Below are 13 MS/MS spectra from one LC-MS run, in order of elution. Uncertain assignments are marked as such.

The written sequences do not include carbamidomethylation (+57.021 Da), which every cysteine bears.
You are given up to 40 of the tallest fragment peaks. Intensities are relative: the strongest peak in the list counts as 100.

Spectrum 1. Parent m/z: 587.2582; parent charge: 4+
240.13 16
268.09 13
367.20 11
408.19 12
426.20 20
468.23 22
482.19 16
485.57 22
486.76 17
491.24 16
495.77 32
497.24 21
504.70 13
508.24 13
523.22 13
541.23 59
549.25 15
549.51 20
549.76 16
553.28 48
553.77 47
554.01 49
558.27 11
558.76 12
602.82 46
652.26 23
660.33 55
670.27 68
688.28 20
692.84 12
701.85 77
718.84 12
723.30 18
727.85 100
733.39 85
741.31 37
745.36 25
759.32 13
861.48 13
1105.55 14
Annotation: 508.24: y4, 733.39: y6 +PK, 367.20: y6++, 861.48: y7 +K, 495.77: y8++ +E, 1105.55: y9 +D, 553.28: y9++, 602.82: y10++ +V, 660.33: y11++ +D, 688.28: b6, 759.32: b7 +A, 486.76: y8-H2O++, 701.85: y12-H3PO4++, 745.36: y13-H3PO4++, 426.20: b4-H2O, 541.23: b5-H2O, 670.27: b6-H2O, 741.31: b7-H2O
Ranking: {"EGKEDEAST[+79.9663]DVDEKPKETMK": 0.70, "EGKEDEAS[+79.9663]TDVDEKPKETMK": 0.25}
Localization is not certain.

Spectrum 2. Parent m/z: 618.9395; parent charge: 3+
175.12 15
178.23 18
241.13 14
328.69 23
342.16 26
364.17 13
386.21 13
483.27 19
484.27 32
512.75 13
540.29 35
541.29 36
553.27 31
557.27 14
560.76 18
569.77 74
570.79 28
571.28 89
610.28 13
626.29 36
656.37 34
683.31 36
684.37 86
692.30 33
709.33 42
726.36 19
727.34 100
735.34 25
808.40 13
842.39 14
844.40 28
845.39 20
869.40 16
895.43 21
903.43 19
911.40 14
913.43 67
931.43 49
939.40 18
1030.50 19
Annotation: 557.27: y5, 571.28: b5, 684.37: b6 +I, 844.40: b7 +C, 931.43: b8 +S, 1030.50: b9 +V, 626.29: y6-H3PO4, 727.34: y7-H3PO4, 364.17: y7-H3PO4++, 241.13: b2-NH3, 553.27: b5-H2O, 913.43: b8-H2O, 656.37: a6, 903.43: a8
Ranking: {"TRPESICSVTS[+79.9663]SGHEK": 0.80, "TRPESICSVTSS[+79.9663]GHEK": 0.10}
Localization is not certain.

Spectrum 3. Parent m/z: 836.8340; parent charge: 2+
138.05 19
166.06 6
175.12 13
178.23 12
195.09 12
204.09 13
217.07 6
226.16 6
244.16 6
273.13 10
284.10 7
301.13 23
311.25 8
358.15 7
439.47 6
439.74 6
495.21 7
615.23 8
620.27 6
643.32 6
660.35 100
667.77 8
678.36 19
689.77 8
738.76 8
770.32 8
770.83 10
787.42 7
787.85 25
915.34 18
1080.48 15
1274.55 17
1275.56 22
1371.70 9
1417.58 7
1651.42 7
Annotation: 175.12: y1 +R, 301.13: b2 +YH, 358.15: b3 +G, 495.21: b4 +H, 915.34: b8, 660.35: y6-H3PO4, 1080.48: y10-H3PO4, 1274.55: y12-H3PO4, 273.13: a2, 787.85: precursor-H3PO4++, 195.09: int. HG, 1275.56: y12-H3PO4 M+1
Ranking: {"YHGHSMSDPGVS[+79.9663]YR": 0.60, "YHGHSMS[+79.9663]DPGVSYR": 0.20, "YHGHS[+79.9663]MSDPGVSYR": 0.10}
Localization is not certain.

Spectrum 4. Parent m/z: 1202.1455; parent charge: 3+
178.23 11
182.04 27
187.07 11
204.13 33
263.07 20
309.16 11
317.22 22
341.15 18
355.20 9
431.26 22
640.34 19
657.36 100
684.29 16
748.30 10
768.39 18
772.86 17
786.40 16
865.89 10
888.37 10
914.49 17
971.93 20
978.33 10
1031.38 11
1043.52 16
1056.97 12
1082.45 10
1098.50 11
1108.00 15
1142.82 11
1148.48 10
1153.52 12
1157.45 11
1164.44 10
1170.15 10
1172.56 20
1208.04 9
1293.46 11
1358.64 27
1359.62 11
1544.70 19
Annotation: 204.13: y2 +GK, 317.22: y3 +L, 431.26: y4 +N, 657.36: y6 +PE, 786.40: y7 +E, 914.49: y8 +K, 1043.52: y9 +E, 1358.64: y12 +GEE, 1544.70: y14 +GE, 772.86: y14++, 865.89: y16++ +GE, 263.07: b2 +DM[+15.9949], 748.30: b7, 1293.46: b12, 640.34: y6-NH3, 768.39: y7-H2O, 971.93: y18-H3PO4++, 1056.97: y20-H3PO4++, 684.29: b7-CH4SO, 187.07: int. DA, 341.15: int. PEN, 355.20: int. KEP
Ranking: {"DM[+15.9949]KGGQDDDDAETGLT[+79.9663]EGEGEGEEEKEPENLGK": 0.80, "DM[+15.9949]KGGQDDDDAET[+79.9663]GLTEGEGEGEEEKEPENLGK": 0.15}
Localization is not certain.

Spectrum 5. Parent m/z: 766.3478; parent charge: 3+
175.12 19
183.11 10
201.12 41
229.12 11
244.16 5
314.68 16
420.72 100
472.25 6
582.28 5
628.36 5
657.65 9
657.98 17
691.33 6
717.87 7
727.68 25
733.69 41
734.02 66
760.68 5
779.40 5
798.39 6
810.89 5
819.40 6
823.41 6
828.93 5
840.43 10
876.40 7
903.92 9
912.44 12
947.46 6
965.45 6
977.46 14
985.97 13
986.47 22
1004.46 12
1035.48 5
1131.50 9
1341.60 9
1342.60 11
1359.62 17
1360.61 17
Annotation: 175.12: y1 +R, 472.25: y4 +APE, 628.36: y5 +R, 314.68: y5++, 840.43: y7 +PD, 420.72: y7++, 229.12: b2 +EV, 823.41: y7-NH3, 819.40: y14-H3PO4++, 912.44: y16-H3PO4++, 985.97: y17-H3PO4++, 1359.62: b12-H3PO4, 201.12: a2, 733.69: precursor-H3PO4+++, 760.68: precursor-NH3+++, 734.02: precursor-H3PO4+++ M+1, 986.47: y17-H3PO4++ M+1, 1360.61: b12-H3PO4 M+1
Ranking: {"EVFGETLNES[+79.9663]RDPDRAPER": 0.50, "EVFGET[+79.9663]LNESRDPDRAPER": 0.40}
Localization is not certain.

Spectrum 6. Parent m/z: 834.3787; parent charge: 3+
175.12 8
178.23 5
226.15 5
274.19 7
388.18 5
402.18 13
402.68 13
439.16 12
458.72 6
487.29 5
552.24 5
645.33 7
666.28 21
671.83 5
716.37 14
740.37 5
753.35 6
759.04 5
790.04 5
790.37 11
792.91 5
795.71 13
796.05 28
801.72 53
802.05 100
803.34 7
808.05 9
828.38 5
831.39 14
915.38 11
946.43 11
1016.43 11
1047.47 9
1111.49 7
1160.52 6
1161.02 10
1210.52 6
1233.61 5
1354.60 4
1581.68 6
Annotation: 175.12: y1 +R, 915.38: y7, 1016.43: y8 +T, 1210.52: y10 +GH, 831.39: y14-H2O++, 402.68: b7-H2O++, 801.72: precursor-H3PO4+++, 828.38: precursor-H2O+++, 802.05: precursor-H3PO4+++ M+1
Ranking: {"EGNVRVS[+79.9663]RELAGHTGYLSCCR": 0.55}

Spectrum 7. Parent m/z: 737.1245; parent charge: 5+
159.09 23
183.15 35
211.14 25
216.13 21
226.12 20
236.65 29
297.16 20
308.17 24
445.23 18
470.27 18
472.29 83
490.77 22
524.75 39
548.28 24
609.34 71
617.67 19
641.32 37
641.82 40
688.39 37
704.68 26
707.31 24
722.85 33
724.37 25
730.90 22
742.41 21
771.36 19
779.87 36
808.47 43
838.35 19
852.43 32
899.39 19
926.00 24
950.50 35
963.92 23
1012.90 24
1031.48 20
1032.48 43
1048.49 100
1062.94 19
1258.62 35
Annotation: 472.29: y4, 236.65: y4++, 609.34: y5 +H, 724.37: y6 +D, 852.43: y7 +Q, 490.77: y8++ +K, 548.28: y9++ +D, 641.32: y10++ +W, 722.85: y11++ +Y, 779.87: y12++ +N, 308.17: b3 +IGH, 445.23: b4 +H, 1012.90: b18++, 771.36: y12-NH3++, 899.39: b17-H3PO4++, 963.92: b18-H3PO4++, 183.15: int. PI-CO, 211.14: int. PI, 159.09: immonium W, 641.82: y10++ M+1
Ranking: {"IGHHSTS[+79.9663]DDSSAYRSVDEVNYWDKQDHPISR": 0.20, "IGHHS[+79.9663]TSDDSSAYRSVDEVNYWDKQDHPISR": 0.15, "IGHHSTSDDS[+79.9663]SAYRSVDEVNYWDKQDHPISR": 0.15, "IGHHSTSDDSS[+79.9663]AYRSVDEVNYWDKQDHPISR": 0.15}
Localization is not certain.

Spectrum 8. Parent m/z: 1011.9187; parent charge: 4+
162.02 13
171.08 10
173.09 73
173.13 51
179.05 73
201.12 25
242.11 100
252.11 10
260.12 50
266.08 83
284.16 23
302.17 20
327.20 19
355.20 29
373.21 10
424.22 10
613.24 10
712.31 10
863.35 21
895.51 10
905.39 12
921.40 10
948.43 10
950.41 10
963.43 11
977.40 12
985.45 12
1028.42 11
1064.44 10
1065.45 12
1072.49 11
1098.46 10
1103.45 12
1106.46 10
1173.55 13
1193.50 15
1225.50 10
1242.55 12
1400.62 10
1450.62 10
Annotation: 179.05: y1 +C, 266.08: y2 +S, 173.09: b2 +TA, 260.12: b3 +S, 373.21: b4 +L, 1400.62: b14, 242.11: b3-H2O, 355.20: b4-H2O, 1225.50: b24-NH3++, 173.13: int. SL-CO, 201.12: int. SL, 252.11: int. NH, 284.16: int. SLT-H2O, 302.17: int. SLT
Ranking: {"TASLTSAS[+79.9663]SVDGSRPQPCAHSDSSEGMGQVNHTMEVSC": 0.10, "TASLTSASS[+79.9663]VDGSRPQPCAHSDSSEGMGQVNHTMEVSC": 0.10, "TASLTSASSVDGS[+79.9663]RPQPCAHSDSSEGMGQVNHTMEVSC": 0.05, "TASLTSASSVDGSRPQPCAHSDSS[+79.9663]EGMGQVNHTMEVSC": 0.05}
Localization is not certain.

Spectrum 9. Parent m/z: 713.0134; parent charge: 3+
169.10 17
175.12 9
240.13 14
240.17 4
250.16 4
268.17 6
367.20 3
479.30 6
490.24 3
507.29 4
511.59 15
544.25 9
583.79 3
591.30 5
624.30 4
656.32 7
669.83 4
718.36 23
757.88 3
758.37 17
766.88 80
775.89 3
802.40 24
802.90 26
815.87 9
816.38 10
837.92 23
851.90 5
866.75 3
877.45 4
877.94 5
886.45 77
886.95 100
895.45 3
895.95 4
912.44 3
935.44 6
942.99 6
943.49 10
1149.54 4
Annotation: 175.12: y1 +R, 490.24: y3 +WE, 815.87: y13++, 935.44: y16++ +PAA, 268.17: b3 +GPL, 507.29: b6 +PAA, 656.32: y5-H3PO4, 583.79: y9-H3PO4++, 669.83: y11-H3PO4++, 718.36: y12-H3PO4++, 766.88: y13-H3PO4++, 802.40: y14-H3PO4++, 837.92: y15-H3PO4++, 886.45: y16-H3PO4++, 942.99: y17-H3PO4++, 250.16: b3-H2O, 240.17: a3, 479.30: a6, 169.10: int. PA, 240.13: int. PAA, 367.20: int. APPT, 802.90: y14-H3PO4++ M+1, 816.38: y13++ M+1, 886.95: y16-H3PO4++ M+1, 943.49: y17-H3PO4++ M+1
Ranking: {"GPLPAAPPTAPERQPS[+79.9663]WER": 0.98}

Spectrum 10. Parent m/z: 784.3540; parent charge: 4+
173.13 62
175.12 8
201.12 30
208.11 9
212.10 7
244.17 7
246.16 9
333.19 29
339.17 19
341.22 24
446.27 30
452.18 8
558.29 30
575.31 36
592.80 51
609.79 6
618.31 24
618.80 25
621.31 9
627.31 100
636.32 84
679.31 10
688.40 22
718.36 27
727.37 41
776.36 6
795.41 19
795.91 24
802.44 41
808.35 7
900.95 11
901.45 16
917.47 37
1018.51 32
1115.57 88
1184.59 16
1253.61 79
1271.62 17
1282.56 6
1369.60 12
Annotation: 244.17: y2 +PK, 341.22: y3 +P, 795.41: y14++, 900.95: y16++ +PN, 795.91: y14++ M+1, 901.45: y16++ M+1
Ranking: {"QNSDPTSEGPGPS[+79.9663]PNPPSWVRPDNEAPPK": 0.35, "QNSDPTS[+79.9663]EGPGPSPNPPSWVRPDNEAPPK": 0.10, "QNS[+79.9663]DPTSEGPGPSPNPPSWVRPDNEAPPK": 0.10, "QNSDPT[+79.9663]SEGPGPSPNPPSWVRPDNEAPPK": 0.05}
Localization is not certain.

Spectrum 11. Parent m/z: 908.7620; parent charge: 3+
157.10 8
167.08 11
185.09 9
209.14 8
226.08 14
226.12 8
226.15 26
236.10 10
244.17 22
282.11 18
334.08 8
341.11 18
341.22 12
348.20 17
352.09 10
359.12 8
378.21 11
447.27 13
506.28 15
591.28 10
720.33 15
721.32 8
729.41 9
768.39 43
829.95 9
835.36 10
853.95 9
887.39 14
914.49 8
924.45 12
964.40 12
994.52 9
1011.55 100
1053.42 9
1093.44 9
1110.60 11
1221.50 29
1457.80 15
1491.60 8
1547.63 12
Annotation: 244.17: y2 +PK, 914.49: y8, 1011.55: y9 +P, 506.28: y9++, 1110.60: y10 +V, 1457.80: y13 +PIH, 729.41: y13++, 359.12: b3 +END, 226.15: y2-H2O, 994.52: y9-NH3, 226.08: b2-H2O, 341.11: b3-H2O, 334.08: int. S[+79.9663]PS-H2O, 348.20: int. PIH, 352.09: int. S[+79.9663]PS, 447.27: int. VPIH
Ranking: {"ENDMS[+79.9663]PSNNVVPIHVPPTTENKPK": 0.70, "ENDMSPS[+79.9663]NNVVPIHVPPTTENKPK": 0.20}
Localization is not certain.

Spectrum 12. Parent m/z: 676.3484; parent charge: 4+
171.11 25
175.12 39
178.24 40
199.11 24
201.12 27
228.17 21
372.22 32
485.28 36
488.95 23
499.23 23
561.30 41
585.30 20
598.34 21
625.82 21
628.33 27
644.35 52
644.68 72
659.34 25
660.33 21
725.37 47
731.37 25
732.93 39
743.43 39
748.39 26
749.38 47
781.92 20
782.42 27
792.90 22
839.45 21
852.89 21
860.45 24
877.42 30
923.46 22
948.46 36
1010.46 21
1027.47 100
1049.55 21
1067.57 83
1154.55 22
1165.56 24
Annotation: 743.43: y6, 372.22: y6++, 1165.56: y10, 725.37: y13++ +GVK, 781.92: y14++ +L, 228.17: b2 +VK, 749.38: b6, 1027.47: b8 +YD, 1067.57: y10-H3PO4, 598.34: y11-H3PO4++, 732.93: y14-H3PO4++, 731.37: b6-H2O, 1010.46: b8-NH3, 782.42: y14++ M+1
Ranking: {"VKETQYYDILGVKPSAS[+79.9663]PEEIKK": 0.80, "VKETQYYDILGVKPS[+79.9663]ASPEEIKK": 0.10}
Localization is not certain.

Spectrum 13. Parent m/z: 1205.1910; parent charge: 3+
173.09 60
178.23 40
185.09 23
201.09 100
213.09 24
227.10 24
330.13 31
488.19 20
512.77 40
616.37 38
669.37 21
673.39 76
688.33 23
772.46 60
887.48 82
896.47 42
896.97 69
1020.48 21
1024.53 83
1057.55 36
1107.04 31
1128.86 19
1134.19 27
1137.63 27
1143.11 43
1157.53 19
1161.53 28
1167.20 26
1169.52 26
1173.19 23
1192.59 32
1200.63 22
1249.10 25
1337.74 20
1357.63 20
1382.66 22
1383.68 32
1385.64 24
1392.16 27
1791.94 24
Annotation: 616.37: y6, 673.39: y7 +G, 772.46: y8 +V, 887.48: y9 +D, 1024.53: y10 +H, 512.77: y10++, 1137.63: y11 +L, 1337.74: y13 +SL, 669.37: y13++, 1791.94: y17, 896.47: y17++, 1249.10: y23++, 201.09: b2 +AE, 330.13: b3 +E, 488.19: b5 +TG, 1057.55: y20-H3PO4++, 173.09: a2, 227.10: int. PE, 896.97: y17++ M+1
Ranking: {"AEETGMSS[+79.9663]EDDGLPRS[+79.9663]PPEMSLLHDVGPGTTIK": 0.45, "AEETGMS[+79.9663]SEDDGLPRS[+79.9663]PPEMSLLHDVGPGTTIK": 0.40}
Localization is not certain.

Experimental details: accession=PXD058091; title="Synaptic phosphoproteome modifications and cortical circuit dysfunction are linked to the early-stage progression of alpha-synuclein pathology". Taxon: Mus musculus. Digested with trypsin. Data were collected with HCD fragmentation on Orbitrap Fusion Lumos.